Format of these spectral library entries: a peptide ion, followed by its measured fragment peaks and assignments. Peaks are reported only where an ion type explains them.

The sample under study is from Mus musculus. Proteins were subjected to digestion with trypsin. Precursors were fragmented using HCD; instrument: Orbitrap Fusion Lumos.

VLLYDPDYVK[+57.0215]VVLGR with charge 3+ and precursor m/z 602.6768
136.08|26 [imm(Y)]
185.17|100 [a2]
213.16|76 [b2]
232.14|12 [y2]
326.25|9 [b3]
345.23|14 [y3]
444.29|24 [y4]
495.81|19 [y8 2+]
543.36|31 [y5]
553.33|10 [y9 2+]
659.37|38 [y11 2+]
659.87|45 [y11 2+ isotope]
728.48|50 [y6]
740.90|21 [y12 2+]
741.40|37 [y12 2+ isotope]
797.44|13 [y13 2+]
797.94|25 [y13 2+ isotope]
827.55|31 [y7]
990.61|23 [y8]
1105.64|17 [y9]
1202.69|49 [y10]
1317.71|16 [y11]
1318.72|17 [y11 isotope]
Match probability: 90%

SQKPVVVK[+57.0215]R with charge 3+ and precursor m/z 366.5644
158.09|17 [y1-NH3]
175.12|100 [y1]
199.07|6 [b2-NH3]
216.10|21 [b2]
296.20|11 [PVV internal]
325.22|11 [KPV internal]
326.18|8 [b3-H2O]
343.20|17 [y2-NH3]
360.23|40 [y2]
377.75|8 [y6 2+]
424.29|5 [KPVV internal]
441.25|7 [b4]
442.27|9 [y3-NH3]
459.30|91 [y3]
540.31|13 [b5]
558.37|79 [y4]
657.44|36 [y5]
754.49|58 [y6]
Match probability: 90%

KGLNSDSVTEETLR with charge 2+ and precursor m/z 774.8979
143.12|7 [GL-CO internal]
158.09|4 [y1-NH3]
168.11|5 [b2-H2O]
169.10|6 [b2-NH3]
171.11|5 [GL internal]
175.12|24 [y1]
186.12|10 [b2]
202.08|4 [NS internal]
215.14|3 [TL internal]
228.13|3 [LN internal]
231.10|2 [TE internal]
271.21|6 [a3]
281.20|12 [b3-H2O]
282.18|4 [b3-NH3]
285.15|2 [GLN internal]
288.20|5 [y2]
299.21|23 [b3]
360.14|3 [TEE internal]
389.25|17 [y3]
396.23|16 [b4-NH3]
413.25|4 [b4]
483.26|4 [b5-NH3]
500.28|6 [b5]
501.26|2 [y4-NH3]
518.29|22 [y4]
597.30|3 [b6-H2O]
598.28|3 [b6-NH3]
615.31|11 [b6]
647.34|12 [y5]
702.34|4 [b7]
730.37|2 [y6-H2O]
748.38|48 [y6]
765.89|18 [precursor-H2O 2+]
766.38|23 [precursor-NH3 2+]
783.40|2 [b8-H2O]
801.41|6 [b8]
847.45|24 [y7]
884.45|2 [b9-H2O]
902.46|4 [b9]
916.47|6 [y8-H2O]
934.48|83 [y8]
1031.50|11 [b10]
1032.48|3 [y9-NH3]
1049.51|49 [y9]
1118.53|9 [y10-H2O]
1136.54|79 [y10]
1160.53|5 [b11]
1232.58|7 [y11-H2O]
1233.56|14 [y11-NH3]
1243.57|4 [b12-H2O]
1250.58|78 [y11]
1346.65|3 [y12-NH3]
1363.66|24 [y12]
1374.66|2 [b13]
1402.68|7 [y13-H2O]
1403.66|10 [y13-NH3]
1420.69|100 [y13]
Match probability: 99%